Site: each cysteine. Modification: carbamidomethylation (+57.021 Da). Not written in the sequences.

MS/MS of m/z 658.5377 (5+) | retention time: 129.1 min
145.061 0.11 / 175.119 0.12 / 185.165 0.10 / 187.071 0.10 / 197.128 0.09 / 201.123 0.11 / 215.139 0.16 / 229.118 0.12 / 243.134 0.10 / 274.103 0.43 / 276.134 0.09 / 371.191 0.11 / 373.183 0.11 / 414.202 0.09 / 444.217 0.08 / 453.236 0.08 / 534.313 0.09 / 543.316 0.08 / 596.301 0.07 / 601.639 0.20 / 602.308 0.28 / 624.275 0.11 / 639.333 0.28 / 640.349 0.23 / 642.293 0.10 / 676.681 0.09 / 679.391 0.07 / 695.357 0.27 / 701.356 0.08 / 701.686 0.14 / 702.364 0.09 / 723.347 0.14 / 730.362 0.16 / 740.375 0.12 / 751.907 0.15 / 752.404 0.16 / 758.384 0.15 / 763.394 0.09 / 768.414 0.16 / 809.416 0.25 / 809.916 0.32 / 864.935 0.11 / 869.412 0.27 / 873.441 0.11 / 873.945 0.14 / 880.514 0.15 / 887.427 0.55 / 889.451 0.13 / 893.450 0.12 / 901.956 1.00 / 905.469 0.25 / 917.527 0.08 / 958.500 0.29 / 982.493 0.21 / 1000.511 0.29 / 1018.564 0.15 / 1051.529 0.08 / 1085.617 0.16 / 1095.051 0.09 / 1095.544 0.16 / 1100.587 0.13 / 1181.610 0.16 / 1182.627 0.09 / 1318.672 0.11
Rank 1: QPFQGTVELVSGEIGQDIAHYLHQSHQIR picked at isotope +1
Estimated confidence: 90%
Not ruled out: none
Chemical formula: C145H223N43O45; Backbone bonds with an ion: 19 of 28; Observed mass: 3287.652 Da (M+1 peak); Stretches of unproven order: Q1-F3, Q4-V7, G12-E13, S25-I28
Labelled peaks: y1 +R = 175.119; y5 = 640.349; y6 +Q = 768.414; y7 +H = 905.469; y7^2 = 453.236; y8 +L = 1018.564; y9 +Y = 1181.610; y10 +H = 1318.672; y11^2 +A = 695.357; y12^2 +I = 751.907; y13^2 +D = 809.416; y14^2 +Q = 873.441; y15^2 +G = 901.956; y15^3 = 601.639; y16^2 +I = 958.500; y16^3 = 639.333; y18^2 +GE = 1051.529; y18^3 = 701.356; y19^2 +S = 1095.051; y19^3 = 730.362; y20^3 +V = 763.394; b3 +QPF = 373.183; b7 = 758.384; b8 +E = 887.427; b9 +L = 1000.511; y14-17^2 = 864.935; y15-17^2 = 893.450; b6-17 = 642.293; b7-18 = 740.375; b8-18 = 869.412; b9-18 = 982.493; int. SG = 145.061; int. GE = 187.071; int. TV = 201.123; int. EL-28 = 215.139; int. VE = 229.118; int. EL = 243.134; int. SGE = 274.103; int. FQ = 276.134; int. IGQD = 414.202; y18^3+i = 701.686; y12^2+i = 752.404; y13^2+i = 809.916; y14^2+i = 873.945; y19^2+i = 1095.544

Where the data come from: The protein sample was treated with trypsin for digestion. Fragmented using HCD.